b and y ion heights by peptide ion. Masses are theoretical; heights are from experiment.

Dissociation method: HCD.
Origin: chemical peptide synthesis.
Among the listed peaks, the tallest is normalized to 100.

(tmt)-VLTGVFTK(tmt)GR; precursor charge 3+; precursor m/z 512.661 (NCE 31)
175.119 35 y1
232.140 7 y2
295.203 6 y3^2
329.239 43 b1
345.727 12 y4^2
419.261 13 y5^2
442.323 17 b2
468.795 4 y6^2
497.306 22 y7^2
543.370 10 b3
547.830 32 y8^2
589.398 4 y3
600.392 69 b4
604.372 100 y9^2
652.921 36 b8^2
681.431 55 b9^2
699.460 78 b5
837.514 14 y5
993.604 6 y7
1094.652 10 y8
1207.736 6 y9

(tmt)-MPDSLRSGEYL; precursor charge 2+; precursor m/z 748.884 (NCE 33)
132.102 2 y1
295.165 14 y2
361.211 100 b1
458.263 1 b2
465.257 14 b6^2
508.773 3 b7^2
537.284 2 b8^2
568.783 2 y10^2
573.290 45 b3
601.805 36 b9^2
660.322 6 b4
683.337 15 b10^2
724.362 3 y6
773.406 7 b5
837.446 2 y7
924.479 45 y8
1039.505 2 y9
1136.558 74 y10

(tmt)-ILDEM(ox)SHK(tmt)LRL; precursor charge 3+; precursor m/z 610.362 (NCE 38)
132.102 3 y1
288.203 7 y2
343.254 31 b1
379.776 3 y4^2
401.287 5 y3
448.306 26 y5^2
456.338 12 b2
491.822 19 y6^2
565.339 11 y7^2
571.365 100 b3
629.861 22 y8^2
687.374 4 y9^2
700.408 29 b4
743.916 8 y10^2
758.545 3 y4

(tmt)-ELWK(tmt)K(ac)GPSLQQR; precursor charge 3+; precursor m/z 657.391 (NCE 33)
175.119 84 y1
303.178 7 y2
359.213 79 b1
431.236 9 y3
472.297 46 b2
508.321 62 b4^2
593.373 100 b5^2
621.884 90 b6^2
631.352 8 y5
713.927 44 b8^2
728.405 31 y6
749.938 37 y10^2
770.469 35 b9^2
785.426 57 y7
806.480 37 y11^2
834.498 35 b10^2
898.527 42 b11^2
955.532 27 y8

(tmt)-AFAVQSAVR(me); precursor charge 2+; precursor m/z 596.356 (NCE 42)
189.135 100 y1
288.203 6 y2
301.207 43 b1
359.240 4 y3
446.272 3 y4
448.276 29 b2
519.313 74 b3
574.331 7 y5
618.381 57 b4
673.399 6 y6
744.436 11 y7
746.440 23 b5
833.472 19 b6
891.505 10 y8
904.509 9 b7

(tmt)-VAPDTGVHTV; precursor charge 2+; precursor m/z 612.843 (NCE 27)
110.071 4 Imm-H
356.193 5 y3
400.276 1 b2
503.780 14 b8^2
554.303 10 b9^2
612.355 7 b4
613.330 100 y6
770.425 2 b6
869.493 9 b7

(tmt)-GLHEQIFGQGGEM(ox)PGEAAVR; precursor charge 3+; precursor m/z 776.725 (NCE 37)
175.119 9 y1
269.171 13 b3^2
274.187 2 y2
287.192 2 b1
333.692 26 b4^2
345.224 2 y3
350.193 3 y7^2
397.722 100 b5^2
400.276 11 b2
416.262 10 y4
454.264 18 b6^2
527.798 3 b7^2
537.335 18 b3
545.304 2 y5
556.309 4 b8^2
602.326 6 y6
620.338 2 b9^2
648.849 2 b10^2
666.377 27 b4
677.359 2 b11^2
699.378 36 y7
741.881 2 b12^2
794.436 21 b5
846.414 4 y8
907.520 9 b6
975.456 1 y9
1032.478 2 y10
1054.588 5 b7
1089.499 6 y11
1111.610 3 b8
1239.668 1 b9
1274.579 4 y13
1421.648 2 y14

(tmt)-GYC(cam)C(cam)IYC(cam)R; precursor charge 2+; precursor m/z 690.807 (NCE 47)
175.119 100 y1
287.192 59 b1
306.152 2 y4^2
335.150 22 y2
450.255 57 b2
498.213 13 y3
610.286 50 b3
611.297 17 y4
770.316 37 b4
771.328 15 y5
883.400 4 b5
931.358 4 y6
1094.422 1 y7

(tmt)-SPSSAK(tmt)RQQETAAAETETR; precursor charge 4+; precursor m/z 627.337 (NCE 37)
175.119 24 y1
276.167 100 y2
317.202 15 b1
391.577 9 b7^3
405.209 3 y3
434.263 3 b8^3
476.949 4 b9^3
501.287 3 b3
506.257 20 y4
508.811 12 b6^2
519.963 19 b10^3
553.646 10 b11^3
577.325 14 b12^3
586.861 3 b7^2
588.319 3 b4
601.004 26 b13^3
624.683 30 b14^3
635.299 10 y5
640.343 1 y15^3
650.891 2 b8^2
659.356 2 b5
667.697 41 b15^3
701.380 17 b16^3
730.715 19 y18^3
744.394 34 b17^3
777.374 13 y7
778.076 9 b18^3
829.965 2 b11^2
848.411 9 y8
865.484 2 b12^2
901.002 3 b13^2
936.521 3 b14^2
949.458 8 y9
1001.042 4 b15^2
1078.501 2 y10
1206.560 1 y11

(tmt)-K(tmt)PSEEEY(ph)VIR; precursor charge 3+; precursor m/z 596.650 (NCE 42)
175.119 100 y1
288.203 11 y2
294.218 42 b1^2
342.744 3 b2^2
386.260 8 b3^2
387.271 6 y3
450.781 18 b4^2
515.303 26 b5^2
579.824 77 b6^2
587.428 18 b1
630.301 10 y4
701.339 34 b7^2
750.873 5 b8^2
759.344 6 y5
807.415 5 b9^2
888.386 2 y6
1017.429 1 y7
1104.461 8 y8
1158.641 2 b6
1201.514 26 y9
1401.670 1 b7

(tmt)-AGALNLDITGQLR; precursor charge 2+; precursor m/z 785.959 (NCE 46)
175.119 100 y1
288.203 12 y2
301.207 38 b1
358.229 53 b2
416.262 7 y3
429.266 81 b3
473.283 10 y4
542.350 39 b4
574.331 8 y5
656.393 65 b5
687.415 50 y6
769.477 9 b6
802.442 5 y7
884.504 63 b7
915.526 3 y8
997.588 4 b8
1029.569 3 y9
1142.653 2 y10
1270.711 4 y12

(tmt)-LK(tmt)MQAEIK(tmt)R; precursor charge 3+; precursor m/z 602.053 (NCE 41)
175.119 100 y1
266.692 2 y2^2
323.234 15 y3^2
343.254 33 b1
350.760 13 b2^2
423.274 2 y5^2
480.309 25 b4^2
515.828 11 b5^2
532.377 6 y2
552.823 4 y7^2
580.349 39 b6^2
636.891 10 b7^2
645.461 14 y3
700.512 12 b2
731.452 14 y8^2
774.503 8 y4
815.520 49 b8^2
831.553 6 b3
845.541 13 y5
959.611 9 b4
973.599 9 y6
1030.648 7 b5
1104.640 16 y7
1159.691 17 b6
1272.775 4 b7

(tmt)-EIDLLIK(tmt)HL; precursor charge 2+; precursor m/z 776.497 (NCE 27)
269.161 22 y2
359.213 23 b1
472.297 17 b2
587.324 79 b3
626.419 31 y3
642.421 77 b7^2
700.408 14 b4
710.950 100 b8^2
739.503 19 y4
813.492 26 b5
852.587 16 y5
926.576 15 b6
965.671 56 y6
1080.698 12 y7
1193.782 17 y8
1283.834 10 b7

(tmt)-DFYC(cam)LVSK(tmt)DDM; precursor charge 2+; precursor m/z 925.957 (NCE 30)
345.197 30 b1
492.266 16 b2
655.329 16 b3
736.405 15 b8^2
737.370 8 y4
793.918 59 b9^2
815.360 14 b4
824.402 29 y5
851.432 100 b10^2
923.471 15 y6
928.444 17 b5
1027.512 18 b6
1036.555 9 y7
1114.544 5 b7
1196.585 12 y8
1359.649 10 y9
1506.717 7 y10